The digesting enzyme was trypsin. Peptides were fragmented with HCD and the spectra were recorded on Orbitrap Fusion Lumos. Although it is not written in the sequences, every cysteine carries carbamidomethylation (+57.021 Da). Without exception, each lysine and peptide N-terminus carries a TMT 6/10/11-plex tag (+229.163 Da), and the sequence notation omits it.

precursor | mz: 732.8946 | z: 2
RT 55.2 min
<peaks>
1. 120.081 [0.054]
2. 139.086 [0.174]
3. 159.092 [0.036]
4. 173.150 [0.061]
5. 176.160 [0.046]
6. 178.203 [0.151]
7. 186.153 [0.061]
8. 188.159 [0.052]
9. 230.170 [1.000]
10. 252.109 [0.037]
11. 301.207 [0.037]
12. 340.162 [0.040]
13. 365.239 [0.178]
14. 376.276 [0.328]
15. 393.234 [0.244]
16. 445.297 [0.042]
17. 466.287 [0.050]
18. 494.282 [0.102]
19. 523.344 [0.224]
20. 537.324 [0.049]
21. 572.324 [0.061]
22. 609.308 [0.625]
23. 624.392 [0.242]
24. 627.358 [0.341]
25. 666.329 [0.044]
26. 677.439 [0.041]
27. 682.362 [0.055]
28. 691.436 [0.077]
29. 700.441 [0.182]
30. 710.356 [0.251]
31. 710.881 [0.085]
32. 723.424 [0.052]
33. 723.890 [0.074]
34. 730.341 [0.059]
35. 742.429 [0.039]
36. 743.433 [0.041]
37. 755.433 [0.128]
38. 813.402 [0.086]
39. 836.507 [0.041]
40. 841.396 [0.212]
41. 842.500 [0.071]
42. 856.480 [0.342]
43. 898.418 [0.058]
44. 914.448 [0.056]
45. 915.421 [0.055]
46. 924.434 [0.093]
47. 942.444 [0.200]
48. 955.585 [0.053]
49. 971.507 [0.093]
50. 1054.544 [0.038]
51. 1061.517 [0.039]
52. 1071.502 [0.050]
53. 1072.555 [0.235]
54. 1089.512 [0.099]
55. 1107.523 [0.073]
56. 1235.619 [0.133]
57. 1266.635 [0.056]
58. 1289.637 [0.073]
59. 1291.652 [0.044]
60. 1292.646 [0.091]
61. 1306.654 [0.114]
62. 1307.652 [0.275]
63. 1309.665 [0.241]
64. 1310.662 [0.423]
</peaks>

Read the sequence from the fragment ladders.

Taking the precursor at m/z 732.8946 with its charge of 2+, we get a neutral mass of 1463.775 Da.

The y ladder begins at 19.018 (water plus a proton) and is read from the C-terminus:
y1 376.276: +357.258 = K(+229.16)
y2 523.344: +147.068 = F
y3 624.392: +101.048 = T
y4 755.433: +131.041 = M
y5 856.480: +101.047 = T
y6 971.507: +115.027 = D
y7 1072.555: +101.048 = T
Last y ion to whole peptide (MH+): 392.23 = Y with the terminal +229.16

The b series is read from the N-terminus and starts from a proton (1.007):
b1 393.234: +392.227 = Y with the terminal +229.16
b2 494.282: +101.048 = T
b3 609.308: +115.026 = D
b4 710.356: +101.048 = T
b5 841.396: +131.040 = M
b6 942.444: +101.048 = T
b7 1089.512: +147.068 = F
From the last b ion to the whole peptide (MH+ - H2O): 357.26 = K(+229.16)

With a calculated mass of 1463.774 Da, YTDTMTFK is the matched peptide.

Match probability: 99%
Marked peaks:
imm F 120.08
intact tag 230.17
a(1) 365.24
y(1) 376.28
b(1) 393.23
a(2) 466.29
b(2) 494.28
y(2) 523.34
b(3) 609.31
y(3) 624.39
a(4) 682.36
b(4) 710.36
precursor-H2O(2+) 723.89
y(4) 755.43
a(5) 813.40
b(5) 841.40
y(5) 856.48
a(6) 914.45
b(6)-H2O 924.43
b(6) 942.44
y(6) 971.51
y(7)-H2O 1054.54
a(7) 1061.52
b(7)-H2O 1071.50
y(7) 1072.56
b(7) 1089.51